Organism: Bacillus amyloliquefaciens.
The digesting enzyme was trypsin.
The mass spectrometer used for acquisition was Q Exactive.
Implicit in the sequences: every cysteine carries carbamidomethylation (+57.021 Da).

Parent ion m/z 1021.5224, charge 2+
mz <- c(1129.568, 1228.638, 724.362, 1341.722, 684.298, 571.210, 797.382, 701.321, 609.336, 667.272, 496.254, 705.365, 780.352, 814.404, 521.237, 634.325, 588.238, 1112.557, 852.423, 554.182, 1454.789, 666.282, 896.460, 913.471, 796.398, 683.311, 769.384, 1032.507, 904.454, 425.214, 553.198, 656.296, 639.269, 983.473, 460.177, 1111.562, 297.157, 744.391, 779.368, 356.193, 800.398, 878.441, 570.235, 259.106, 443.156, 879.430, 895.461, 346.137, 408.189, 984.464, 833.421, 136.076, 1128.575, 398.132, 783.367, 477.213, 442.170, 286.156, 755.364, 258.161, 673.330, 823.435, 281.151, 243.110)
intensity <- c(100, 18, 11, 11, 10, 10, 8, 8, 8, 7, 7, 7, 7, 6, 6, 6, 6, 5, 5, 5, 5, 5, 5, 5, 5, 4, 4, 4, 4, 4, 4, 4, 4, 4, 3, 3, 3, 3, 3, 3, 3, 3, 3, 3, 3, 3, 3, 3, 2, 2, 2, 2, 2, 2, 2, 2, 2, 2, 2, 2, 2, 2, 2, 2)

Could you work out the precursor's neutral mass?
Evaluating 2 × (m/z − 1.00728) gives 2041.030 Da.

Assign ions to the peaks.
521.237	y4
634.325	y5
705.365	y6
833.421	y7
904.454	y8
1032.507	y10
1129.568	y11
1228.638	y12
1341.722	y13
1454.789	y14
259.106	b3
346.137	b4
460.177	b5
588.238	b6
701.321	b7
814.404	b8
913.471	b9
1111.562	y11-18
1112.557	y11-17
442.170	b5-18
443.156	b5-17
570.235	b6-18
571.210	b6-17
683.311	b7-18
684.298	b7-17
796.398	b8-18
797.382	b8-17
895.461	b9-18
896.460	b9-17
673.330	a7
243.110	int NQ
297.157	int PGAA
356.193	int NQL
425.214	int PGAAQ
496.254	int PGAAQA

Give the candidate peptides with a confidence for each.
SGNSNQLLVPGAAQAIDQMK
Probability: 99%

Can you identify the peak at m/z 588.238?
The ion at m/z 588.238 is b6, corresponding to the first 6 residues (SGNSNQ), charge 1+.

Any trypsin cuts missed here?
Missed sites: 0.

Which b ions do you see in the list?
b3, b4, b5, b6, b7, b8 and b9.

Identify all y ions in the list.
y4, y5, y6, y7, y8, y10, y11, y12, y13 and y14.